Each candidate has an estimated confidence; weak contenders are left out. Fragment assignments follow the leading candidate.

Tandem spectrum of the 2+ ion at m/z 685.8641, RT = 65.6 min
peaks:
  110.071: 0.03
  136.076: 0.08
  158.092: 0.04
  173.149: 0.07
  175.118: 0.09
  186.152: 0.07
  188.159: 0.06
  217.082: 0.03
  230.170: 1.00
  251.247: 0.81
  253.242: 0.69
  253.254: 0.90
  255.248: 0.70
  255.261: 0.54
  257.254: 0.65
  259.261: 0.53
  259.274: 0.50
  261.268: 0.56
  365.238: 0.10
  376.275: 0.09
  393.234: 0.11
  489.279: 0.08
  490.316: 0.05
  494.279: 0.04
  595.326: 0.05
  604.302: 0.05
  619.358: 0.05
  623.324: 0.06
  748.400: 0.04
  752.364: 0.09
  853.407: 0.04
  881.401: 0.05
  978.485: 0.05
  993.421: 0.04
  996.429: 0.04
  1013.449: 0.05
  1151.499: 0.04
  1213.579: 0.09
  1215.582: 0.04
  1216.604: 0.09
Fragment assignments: {"y1": 376.275, "y2": 490.316, "y3": 619.358, "y4": 748.400, "y6": 978.485, "b1": 393.234, "b2": 494.279, "b3": 623.324, "b4": 752.364, "b5": 881.401, "a1": 365.238, "a3": 595.326, "a5": 853.407, "immonium Y": 136.076, "tag ion": 230.170}
Match: (+229.16)-YTEEENK(+229.16) [90%]
PTMs: a TMT 6/10/11-plex tag on the N-terminus and a TMT 6/10/11-plex tag on K7
Calculated monoisotopic mass: 1369.7131 Da
Protein match: Transmembrane protein 143 (MGAL_10B009482, A0A8B6FQ82)
Residues: 530-536
Organism: Mytilus galloprovincialis
Measured neutral mass: 1369.714 Da

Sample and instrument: Biological source: Mytilus galloprovincialis. Digestion protease: trypsin. Note that the instrument was LTQ Orbitrap Elite.